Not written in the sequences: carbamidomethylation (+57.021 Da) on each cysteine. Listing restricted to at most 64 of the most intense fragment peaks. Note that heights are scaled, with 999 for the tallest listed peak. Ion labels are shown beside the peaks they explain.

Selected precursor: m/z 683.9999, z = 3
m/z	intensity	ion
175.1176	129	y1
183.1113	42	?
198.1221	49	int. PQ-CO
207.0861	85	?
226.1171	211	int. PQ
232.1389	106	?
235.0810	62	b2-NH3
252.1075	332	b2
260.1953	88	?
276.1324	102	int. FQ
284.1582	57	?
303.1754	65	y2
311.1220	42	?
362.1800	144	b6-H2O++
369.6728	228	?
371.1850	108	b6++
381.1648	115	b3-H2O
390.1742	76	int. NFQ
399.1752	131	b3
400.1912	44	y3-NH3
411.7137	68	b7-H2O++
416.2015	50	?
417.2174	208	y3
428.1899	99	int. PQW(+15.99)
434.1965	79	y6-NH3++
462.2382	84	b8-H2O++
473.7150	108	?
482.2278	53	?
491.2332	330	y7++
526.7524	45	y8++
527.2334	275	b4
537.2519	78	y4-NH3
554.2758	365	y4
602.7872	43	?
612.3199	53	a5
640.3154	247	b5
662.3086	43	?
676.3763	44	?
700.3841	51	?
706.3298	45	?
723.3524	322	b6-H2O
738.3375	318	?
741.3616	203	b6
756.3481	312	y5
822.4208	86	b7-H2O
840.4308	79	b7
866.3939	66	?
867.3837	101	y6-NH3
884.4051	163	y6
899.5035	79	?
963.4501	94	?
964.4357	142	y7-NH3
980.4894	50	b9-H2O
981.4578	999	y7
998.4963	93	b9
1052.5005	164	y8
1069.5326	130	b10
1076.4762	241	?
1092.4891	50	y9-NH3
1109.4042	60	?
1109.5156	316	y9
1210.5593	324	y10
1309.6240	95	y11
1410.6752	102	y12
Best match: HNFQLTVTGAPQW(+15.99)HNQR - 90%
Modifications: oxidation on W13 | Elemental formula: C90H132N30O26 | Mass error: -7.3 ppm | Species: Flavobacterium johnsoniae | Precursor neutral mass: 2048.978 Da | Residues whose order the peaks leave open: H1-N2

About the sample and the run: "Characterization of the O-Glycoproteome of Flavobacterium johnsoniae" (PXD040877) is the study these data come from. The sample was taken from Flavobacterium johnsoniae UW101. Sample conditions: strain: UW101; material: soluble fraction; extract: SDS-PAGE gel bands, trypsin digest. Digestion enzyme: trypsin. MS used: Orbitrap Fusion Lumos.